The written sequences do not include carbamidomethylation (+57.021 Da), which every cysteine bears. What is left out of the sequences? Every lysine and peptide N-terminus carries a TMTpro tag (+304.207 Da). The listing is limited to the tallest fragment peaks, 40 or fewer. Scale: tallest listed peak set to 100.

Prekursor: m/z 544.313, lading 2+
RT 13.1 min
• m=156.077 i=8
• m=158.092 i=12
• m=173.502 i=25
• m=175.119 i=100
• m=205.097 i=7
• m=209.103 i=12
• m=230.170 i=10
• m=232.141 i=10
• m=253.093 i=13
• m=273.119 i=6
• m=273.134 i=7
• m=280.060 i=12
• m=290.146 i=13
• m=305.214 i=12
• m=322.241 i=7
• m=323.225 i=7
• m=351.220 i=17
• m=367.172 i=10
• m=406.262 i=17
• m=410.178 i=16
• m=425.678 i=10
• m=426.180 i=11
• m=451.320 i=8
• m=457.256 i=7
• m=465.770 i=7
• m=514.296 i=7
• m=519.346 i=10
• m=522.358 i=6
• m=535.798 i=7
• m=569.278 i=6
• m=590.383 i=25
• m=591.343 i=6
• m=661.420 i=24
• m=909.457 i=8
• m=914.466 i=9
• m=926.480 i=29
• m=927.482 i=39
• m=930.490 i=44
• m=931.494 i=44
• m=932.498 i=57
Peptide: TLAAHDR, 0.99
Chemical formula: C40[13C]7H79N13[15N]2O14; Backbone bonds with an ion: 6 of 6; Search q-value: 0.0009; Organism: Rattus norvegicus; Measured neutral mass: 1086.611 Da; Residues whose order the peaks leave open: none
Labelled peaks: 175.119 (y1), 590.383 (b3), 661.420 (b4), 406.262 (b1), 410.178 (y3-17), 290.146 (y2), 305.214 (tag ion), 158.092 (y1-17), 519.346 (b2), 535.798 (precursor-17(2+)), 457.256 (b6(2+)), 273.119 (y2-17), 569.278 (y5)

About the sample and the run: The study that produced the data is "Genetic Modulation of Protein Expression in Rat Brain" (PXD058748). organism=Rattus norvegicus. Sample conditions: material: whole brain. enzyme=trypsin. For these measurements the instrument was Orbitrap Fusion and fragmentation was done by HCD.